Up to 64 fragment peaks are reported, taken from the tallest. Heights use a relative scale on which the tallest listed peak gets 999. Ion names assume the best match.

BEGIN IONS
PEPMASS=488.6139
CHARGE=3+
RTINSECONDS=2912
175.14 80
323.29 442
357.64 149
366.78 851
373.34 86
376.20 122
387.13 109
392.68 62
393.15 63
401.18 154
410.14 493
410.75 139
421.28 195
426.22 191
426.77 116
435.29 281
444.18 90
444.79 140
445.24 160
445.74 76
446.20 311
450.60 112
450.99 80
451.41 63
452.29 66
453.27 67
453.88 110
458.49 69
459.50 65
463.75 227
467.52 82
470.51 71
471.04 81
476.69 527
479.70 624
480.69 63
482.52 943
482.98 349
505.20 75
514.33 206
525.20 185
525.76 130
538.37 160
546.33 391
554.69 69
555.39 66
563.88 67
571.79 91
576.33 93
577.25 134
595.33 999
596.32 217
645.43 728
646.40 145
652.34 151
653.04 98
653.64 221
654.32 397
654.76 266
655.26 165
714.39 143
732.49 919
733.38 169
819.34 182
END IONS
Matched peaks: y1 +R 175.14 | y4 +TVY 538.37 | y5 +G 595.33 | y7 +SH 819.34 | y7(2+) 410.14 | b1 +(tmtpro)-A 376.20 | b3 +LG 546.33 | b5 +VS 732.49 | b6(2+) +H 435.29 | b7(2+) +G 463.75 | b8(2+) +T 514.33 | b9(2+) +V 563.88 | b6-18(2+) 426.22 | b8-18(2+) 505.20 | y6(2+) or b5(2+) 366.78 | b4 or b10(2+) 645.43 | y6-18 or b5-18 714.39 | prec-18(3+) 482.52 | y5+i 596.32 | b5+i 733.38
Proposed peptide: (tmtpro)-ALGVSHGTVYR
Reliability: 99%
Other possibilities: n/a
Mods: a TMTpro tag on the N-terminus
Precursor mass error: -1.2 ppm
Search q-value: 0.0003
Protein match: Transcriptional regulator, TetR family (KY5_2602, A0A291Q772)
Position in protein: 36-46
Neutral mass: 1462.820 Da
Order not fixed by the main ion series: L2-G3

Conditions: The sample was sourced from Streptomyces formicae. Sample details: material: whole-cell biomass; medium: SFM agar; time: 5 days growth. For digestion, trypsin was used. The peptide ions were fragmented by CID; the mass spectrometer was Orbitrap Eclipse. Fragment m/z values are accurate only to about 0.5.